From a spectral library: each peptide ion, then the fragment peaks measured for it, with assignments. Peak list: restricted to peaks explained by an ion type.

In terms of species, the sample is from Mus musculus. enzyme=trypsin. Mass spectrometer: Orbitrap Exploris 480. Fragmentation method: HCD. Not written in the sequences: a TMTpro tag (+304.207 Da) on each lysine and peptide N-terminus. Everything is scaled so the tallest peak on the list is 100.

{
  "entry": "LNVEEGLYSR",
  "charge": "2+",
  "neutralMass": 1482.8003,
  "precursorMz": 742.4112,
  "mz": [136.08, 158.09, 175.12, 245.13, 262.15, 305.22, 390.31, 408.19, 418.30, 532.35, 595.32, 603.42, 631.41, 724.37, 733.41, 760.46, 853.41, 889.50, 946.52, 952.47, 1049.49, 1059.61, 1066.52],
  "intensity": [53, 15, 100, 18, 11, 45, 18, 15, 31, 37, 86, 13, 35, 57, 10, 37, 22, 16, 51, 10, 23, 13, 42],
  "ion": ["immonium Y", "y(1)-NH3", "y(1)", "y(2)-NH3", "y(2)", "whole tag", "a(1)", "y(3)-NH3", "b(1)", "b(2)", "y(5)", "a(3)", "b(3)", "y(6)", "parent-H2O²⁺", "b(4)", "y(7)", "b(5)", "b(6)", "y(8)", "y(9)-NH3", "b(7)", "y(9)"]
}
Estimated probability: 99%

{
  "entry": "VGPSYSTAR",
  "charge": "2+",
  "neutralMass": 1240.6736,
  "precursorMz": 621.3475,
  "mz": [136.08, 158.09, 175.12, 229.13, 242.11, 246.16, 305.22, 330.18, 347.21, 376.29, 404.29, 434.24, 461.31, 597.30, 612.34, 627.38, 645.39, 780.46, 781.39, 808.46, 821.38, 838.41, 895.49, 978.53, 996.54],
  "intensity": [55, 24, 95, 20, 14, 17, 36, 12, 10, 32, 61, 13, 35, 13, 11, 20, 51, 17, 24, 22, 34, 100, 14, 10, 9],
  "ion": ["immonium Y", "y(1)-NH3", "y(1)", "y(2)-NH3", "int(GPS)", "y(2)", "whole tag", "y(3)-NH3", "y(3)", "a(1)", "b(1)", "y(4)", "b(2)", "y(5)", "parent-H2O²⁺", "b(4)-H2O", "b(4)", "a(5)", "y(7)", "b(5)", "y(8)-NH3", "y(8)", "b(6)", "b(7)-H2O", "b(7)"]
}
Estimated probability: 99%